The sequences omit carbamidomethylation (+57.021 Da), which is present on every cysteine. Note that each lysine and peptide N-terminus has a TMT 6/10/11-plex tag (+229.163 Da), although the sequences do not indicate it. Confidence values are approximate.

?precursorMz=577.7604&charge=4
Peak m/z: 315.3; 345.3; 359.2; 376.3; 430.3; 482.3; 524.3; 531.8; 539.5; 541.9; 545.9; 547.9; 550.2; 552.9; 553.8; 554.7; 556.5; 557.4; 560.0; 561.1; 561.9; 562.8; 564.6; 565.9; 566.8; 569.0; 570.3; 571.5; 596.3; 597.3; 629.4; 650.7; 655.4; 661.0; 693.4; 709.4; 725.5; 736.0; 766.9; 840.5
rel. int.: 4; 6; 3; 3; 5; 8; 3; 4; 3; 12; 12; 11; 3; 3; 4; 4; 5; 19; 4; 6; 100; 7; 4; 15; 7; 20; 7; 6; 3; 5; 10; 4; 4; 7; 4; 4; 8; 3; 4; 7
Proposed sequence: ETHM(+15.99)M(+15.99)GNEEETEFHGLR (99%)
PTMs: oxidation on M4 and oxidation on M5; Matched intensity: 18%; Bonds covered: 9 of 16; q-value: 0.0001; Protein's organism: Homo sapiens; Neutral mass: 2307.012 Da; Residues whose order the peaks leave open: T2-H3, G6-E8, T11-E12, G15-R17
Peak annotations: {"y3": 345.3, "b1": 359.2, "y4": 482.3, "b8²⁺": 596.3, "b3": 597.3, "y5": 629.4, "b9²⁺": 661.0, "y12²⁺": 709.4, "b10²⁺": 725.5, "b12²⁺": 840.5}

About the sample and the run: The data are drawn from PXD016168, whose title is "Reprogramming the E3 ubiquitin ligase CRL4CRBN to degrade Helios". Species sampled: Homo sapiens. Sample details: run type: fraction series; strain: Jurkat; material: cells; health: T-cell acute lymphoblastic leukemia cell line; time: 4 hours; tmt channels: vehicle (DMSO) x3, ALV1 1 µM, ALV2 1 µM; fraction: 14. Digested with trypsin. The mass spectrometer used was Orbitrap Fusion Lumos, with CID as the fragmentation method. Fragment m/z values are accurate only to about 0.5.